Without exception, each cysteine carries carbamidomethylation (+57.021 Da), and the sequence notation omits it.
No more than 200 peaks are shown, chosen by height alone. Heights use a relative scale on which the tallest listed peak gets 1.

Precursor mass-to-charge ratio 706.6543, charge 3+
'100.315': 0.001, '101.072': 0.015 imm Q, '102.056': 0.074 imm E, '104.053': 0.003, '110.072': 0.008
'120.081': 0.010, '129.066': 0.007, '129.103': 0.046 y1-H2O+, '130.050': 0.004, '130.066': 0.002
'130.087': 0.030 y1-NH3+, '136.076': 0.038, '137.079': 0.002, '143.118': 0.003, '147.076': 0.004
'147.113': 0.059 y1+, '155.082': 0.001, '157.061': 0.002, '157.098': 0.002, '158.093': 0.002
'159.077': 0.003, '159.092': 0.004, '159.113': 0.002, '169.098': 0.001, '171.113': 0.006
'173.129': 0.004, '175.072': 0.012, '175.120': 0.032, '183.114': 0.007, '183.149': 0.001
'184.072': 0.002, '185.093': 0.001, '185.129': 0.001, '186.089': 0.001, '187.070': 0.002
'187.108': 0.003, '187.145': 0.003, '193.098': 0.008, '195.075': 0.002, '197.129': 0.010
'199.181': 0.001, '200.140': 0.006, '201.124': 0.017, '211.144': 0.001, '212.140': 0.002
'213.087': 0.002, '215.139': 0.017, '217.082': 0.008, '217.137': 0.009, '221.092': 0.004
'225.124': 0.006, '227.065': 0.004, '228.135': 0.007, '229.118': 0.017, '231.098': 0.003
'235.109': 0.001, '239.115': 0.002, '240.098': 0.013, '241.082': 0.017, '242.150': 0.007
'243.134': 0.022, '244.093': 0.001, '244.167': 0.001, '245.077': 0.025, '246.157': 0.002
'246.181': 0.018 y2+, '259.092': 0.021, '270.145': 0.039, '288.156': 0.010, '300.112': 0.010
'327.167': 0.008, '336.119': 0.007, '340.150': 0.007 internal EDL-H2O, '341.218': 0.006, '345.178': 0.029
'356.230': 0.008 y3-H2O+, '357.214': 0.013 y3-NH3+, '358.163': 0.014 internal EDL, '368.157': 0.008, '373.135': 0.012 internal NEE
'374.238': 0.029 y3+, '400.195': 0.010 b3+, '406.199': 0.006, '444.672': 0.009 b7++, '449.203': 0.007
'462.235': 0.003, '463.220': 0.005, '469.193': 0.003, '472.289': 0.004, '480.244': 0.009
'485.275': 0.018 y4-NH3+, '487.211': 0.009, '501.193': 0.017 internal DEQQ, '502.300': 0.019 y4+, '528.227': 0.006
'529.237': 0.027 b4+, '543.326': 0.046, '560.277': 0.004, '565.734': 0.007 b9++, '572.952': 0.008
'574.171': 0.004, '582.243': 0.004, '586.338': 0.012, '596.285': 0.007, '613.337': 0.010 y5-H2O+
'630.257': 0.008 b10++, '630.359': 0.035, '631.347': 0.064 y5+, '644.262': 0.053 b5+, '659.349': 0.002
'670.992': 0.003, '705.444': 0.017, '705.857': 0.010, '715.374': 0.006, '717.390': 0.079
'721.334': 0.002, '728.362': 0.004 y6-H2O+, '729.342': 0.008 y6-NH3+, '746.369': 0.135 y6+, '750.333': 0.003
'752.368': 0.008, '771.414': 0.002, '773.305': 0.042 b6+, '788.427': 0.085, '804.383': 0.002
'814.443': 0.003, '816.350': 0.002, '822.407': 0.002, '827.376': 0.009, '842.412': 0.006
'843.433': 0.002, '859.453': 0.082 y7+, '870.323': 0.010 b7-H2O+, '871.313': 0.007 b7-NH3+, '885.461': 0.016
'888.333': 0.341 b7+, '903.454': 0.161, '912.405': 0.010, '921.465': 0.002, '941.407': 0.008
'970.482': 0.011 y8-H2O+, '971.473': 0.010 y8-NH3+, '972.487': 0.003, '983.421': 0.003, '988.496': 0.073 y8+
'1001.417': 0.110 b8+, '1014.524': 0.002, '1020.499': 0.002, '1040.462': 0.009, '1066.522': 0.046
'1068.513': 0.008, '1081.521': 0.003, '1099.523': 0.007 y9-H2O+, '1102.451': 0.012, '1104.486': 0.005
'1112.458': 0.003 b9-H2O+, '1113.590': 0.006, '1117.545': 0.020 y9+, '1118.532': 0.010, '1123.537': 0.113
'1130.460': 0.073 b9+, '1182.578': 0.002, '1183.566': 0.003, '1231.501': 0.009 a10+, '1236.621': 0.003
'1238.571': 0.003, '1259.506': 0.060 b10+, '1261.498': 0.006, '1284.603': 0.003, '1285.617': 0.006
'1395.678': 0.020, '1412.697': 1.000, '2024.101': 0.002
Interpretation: RNEEN(deam)EDLEELDEQQVK
Match confidence: 99%
Elemental formula: C85H136N24O39
Calculated mass: 2116.9397 Da
Precursor error: +0.7 ppm
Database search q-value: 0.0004
Species: Trypanosoma brucei
Stretches of unproven order: R1-E3

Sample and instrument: Taxonomy: Trypanosoma brucei. Experimental condition: material: cells; time: bloodstream form. Cleaved with trypsin. Instrument of acquisition: Q Exactive. The software merged each recognised isotope cluster into one peak at charge 1.